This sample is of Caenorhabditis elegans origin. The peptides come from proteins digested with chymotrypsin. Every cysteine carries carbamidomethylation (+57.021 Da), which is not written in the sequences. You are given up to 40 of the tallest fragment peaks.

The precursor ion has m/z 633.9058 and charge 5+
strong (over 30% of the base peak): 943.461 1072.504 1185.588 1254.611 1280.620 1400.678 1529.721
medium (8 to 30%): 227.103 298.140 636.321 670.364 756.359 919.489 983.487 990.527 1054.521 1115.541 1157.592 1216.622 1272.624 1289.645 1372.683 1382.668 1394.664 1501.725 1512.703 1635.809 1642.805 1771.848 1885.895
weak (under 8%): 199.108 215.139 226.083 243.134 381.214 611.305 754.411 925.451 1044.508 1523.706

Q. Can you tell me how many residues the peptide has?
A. Residues: 27.

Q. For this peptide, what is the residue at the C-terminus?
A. Phenylalanine, written F.

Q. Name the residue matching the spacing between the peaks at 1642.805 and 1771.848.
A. The gap comes to 129.043. The residue that fits is glutamate (E), residue mass 129.043.

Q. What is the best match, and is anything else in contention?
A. ERLRDGTDEISQELENPEAPM(ox)KTESKF
Conf.: confident

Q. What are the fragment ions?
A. b13 = 1529.721, b9 = 1072.504, b12 = 1400.678, b8 = 943.461, y11 = 1280.620, b11-H2O = 1254.611, b10 = 1185.588, y8 = 983.487, a13 = 1501.725, b11 = 1272.624, int PE = 227.103, b15 = 1771.848, b13-NH3 = 1512.703, y9 = 1054.521, int PEA = 298.140, y8-CH4SO = 919.489, b14 = 1642.805, y11-CH4SO = 1216.622, a12 = 1372.683, b5 = 670.364, b12-H2O = 1382.668, y12 = 1394.664, y9-CH4SO = 990.527, b16 = 1885.895, b13-H2O++ = 756.359, a10 = 1157.592, int PE-CO = 199.108, a9 = 1044.508, y3 = 381.214, b8-H2O = 925.451, b6+++ = 243.134, y13 = 1523.706, y5 = 611.305

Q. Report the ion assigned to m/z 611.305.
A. m/z 611.305 is y5: the last 5 residues (TESKF), charge 1+.

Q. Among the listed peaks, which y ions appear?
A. y3, y5, y8, y9, y11, y12 and y13.

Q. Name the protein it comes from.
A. Large ribosomal subunit protein bL28m (mrpl-28, O76606), residues 263 to 289.